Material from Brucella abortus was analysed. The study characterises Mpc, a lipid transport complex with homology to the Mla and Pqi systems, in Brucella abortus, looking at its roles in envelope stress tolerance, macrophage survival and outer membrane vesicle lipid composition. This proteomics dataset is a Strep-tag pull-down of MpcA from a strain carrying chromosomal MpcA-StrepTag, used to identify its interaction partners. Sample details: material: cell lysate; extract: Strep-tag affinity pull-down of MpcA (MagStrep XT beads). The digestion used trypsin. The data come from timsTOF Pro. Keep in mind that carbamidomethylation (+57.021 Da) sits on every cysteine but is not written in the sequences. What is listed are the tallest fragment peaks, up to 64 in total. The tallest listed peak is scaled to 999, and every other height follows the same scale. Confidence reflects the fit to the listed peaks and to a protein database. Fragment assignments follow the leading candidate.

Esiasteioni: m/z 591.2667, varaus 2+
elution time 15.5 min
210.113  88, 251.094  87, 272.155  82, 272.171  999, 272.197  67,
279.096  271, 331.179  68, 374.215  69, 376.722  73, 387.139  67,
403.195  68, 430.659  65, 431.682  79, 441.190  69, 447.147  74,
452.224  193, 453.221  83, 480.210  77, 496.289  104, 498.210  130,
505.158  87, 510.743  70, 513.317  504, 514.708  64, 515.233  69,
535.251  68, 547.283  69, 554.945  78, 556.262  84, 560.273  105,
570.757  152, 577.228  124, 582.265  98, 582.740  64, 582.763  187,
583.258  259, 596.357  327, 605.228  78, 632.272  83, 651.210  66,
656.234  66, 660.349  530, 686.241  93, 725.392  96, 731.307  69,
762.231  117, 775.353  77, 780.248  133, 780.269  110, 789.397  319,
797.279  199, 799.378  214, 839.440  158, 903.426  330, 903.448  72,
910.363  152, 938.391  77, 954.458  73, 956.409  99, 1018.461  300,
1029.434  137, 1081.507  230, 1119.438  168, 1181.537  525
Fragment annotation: 272.171 = y2, 279.096 = b2, 452.224 = y7++, 496.289 = y4-NH3, 505.158 = b4-NH3, 513.317 = y4, 582.265 = precursor-H2O++, 582.763 = precursor-NH3++, 651.210 = b5-H2O, 660.349 = y5, 725.392 = y6-CH4SO, 780.248 = b6-NH3, 789.397 = y6, 797.279 = b6, 839.440 = y7-CH4SO, 903.426 = y7, 910.363 = b7, 954.458 = y8-CH4SO, 1018.461 = y8
ID: YDNEM[Oxidation]QIPR
Estimated confidence: 99%
Mods: oxidation on M5 | Elemental formula: C49H76N14O18S | Theoretical neutral mass: 1180.5183 Da | Share of listed intensity explained: 49% | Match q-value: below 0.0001 | From protein: Large ribosomal subunit protein uL5 (rplE, Q57CS0) | Precursor neutral mass: 1180.519 Da | Order not fixed by the main ion series: P8-R9